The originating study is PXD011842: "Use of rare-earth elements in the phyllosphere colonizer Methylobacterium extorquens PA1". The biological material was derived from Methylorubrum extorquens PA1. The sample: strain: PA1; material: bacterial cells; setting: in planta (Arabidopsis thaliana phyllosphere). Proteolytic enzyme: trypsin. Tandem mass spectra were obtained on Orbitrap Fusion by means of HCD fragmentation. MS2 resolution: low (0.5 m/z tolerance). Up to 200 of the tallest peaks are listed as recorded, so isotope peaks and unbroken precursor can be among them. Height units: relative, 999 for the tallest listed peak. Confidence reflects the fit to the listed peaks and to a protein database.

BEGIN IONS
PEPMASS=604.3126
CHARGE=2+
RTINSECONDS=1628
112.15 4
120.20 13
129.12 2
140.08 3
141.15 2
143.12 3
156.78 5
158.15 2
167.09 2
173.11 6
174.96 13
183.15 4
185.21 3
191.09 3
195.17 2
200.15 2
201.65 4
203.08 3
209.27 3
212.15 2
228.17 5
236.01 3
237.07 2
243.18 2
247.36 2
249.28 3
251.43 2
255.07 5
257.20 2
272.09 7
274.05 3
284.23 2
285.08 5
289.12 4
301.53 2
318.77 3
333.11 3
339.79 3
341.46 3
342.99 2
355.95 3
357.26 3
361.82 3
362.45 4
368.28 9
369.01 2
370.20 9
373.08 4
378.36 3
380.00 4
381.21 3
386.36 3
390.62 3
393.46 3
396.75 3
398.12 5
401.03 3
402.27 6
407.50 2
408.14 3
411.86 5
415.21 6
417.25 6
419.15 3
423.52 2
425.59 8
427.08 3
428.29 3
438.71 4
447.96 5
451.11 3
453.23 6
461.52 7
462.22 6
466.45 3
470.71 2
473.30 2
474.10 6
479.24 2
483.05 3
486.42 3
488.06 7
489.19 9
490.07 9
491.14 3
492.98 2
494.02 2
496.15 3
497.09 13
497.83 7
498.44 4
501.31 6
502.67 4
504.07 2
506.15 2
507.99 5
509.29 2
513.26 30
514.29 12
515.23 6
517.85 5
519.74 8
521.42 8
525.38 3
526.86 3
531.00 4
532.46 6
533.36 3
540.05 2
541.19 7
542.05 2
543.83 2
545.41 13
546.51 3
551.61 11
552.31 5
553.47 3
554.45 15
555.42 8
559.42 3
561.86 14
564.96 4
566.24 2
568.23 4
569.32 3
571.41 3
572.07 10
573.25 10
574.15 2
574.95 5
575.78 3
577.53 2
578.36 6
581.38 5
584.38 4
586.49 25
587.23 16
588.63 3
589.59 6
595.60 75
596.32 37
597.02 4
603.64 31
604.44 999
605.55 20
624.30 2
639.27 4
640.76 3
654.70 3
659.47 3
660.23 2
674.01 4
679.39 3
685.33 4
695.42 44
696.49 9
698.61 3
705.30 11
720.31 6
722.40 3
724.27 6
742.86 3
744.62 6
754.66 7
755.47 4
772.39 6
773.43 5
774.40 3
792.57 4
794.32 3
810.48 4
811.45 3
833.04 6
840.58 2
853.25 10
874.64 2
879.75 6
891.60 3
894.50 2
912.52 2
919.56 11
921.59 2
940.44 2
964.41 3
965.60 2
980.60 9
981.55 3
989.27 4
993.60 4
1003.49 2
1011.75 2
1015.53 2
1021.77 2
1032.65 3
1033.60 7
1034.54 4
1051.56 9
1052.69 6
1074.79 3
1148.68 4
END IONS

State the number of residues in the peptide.
Residue count: 11.

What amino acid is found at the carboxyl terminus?
R (arginine).

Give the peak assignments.
120.20 imm. F
174.96 y(1)+
228.17 b(2)+
370.20 a(4)+
513.26 b(5)+
514.29 b(5)+ 13C
584.38 b(6)+
595.60 p-H2O++
685.33 b(7)+
695.42 y(6)+
696.49 y(6)+ 13C
772.39 b(8)+
810.48 y(7)+
919.56 b(9)+
980.60 y(9)+
981.55 y(9)+ 13C
1033.60 b(10)+
1034.54 b(10)+ 13C
1051.56 y(10)+
1052.69 y(10)+ 13C

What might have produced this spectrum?
RAGLDATSFNR
Certainty: 0.99

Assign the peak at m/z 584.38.
m/z 584.38 is b(6)+: the first 6 residues (RAGLDA), charge 1+.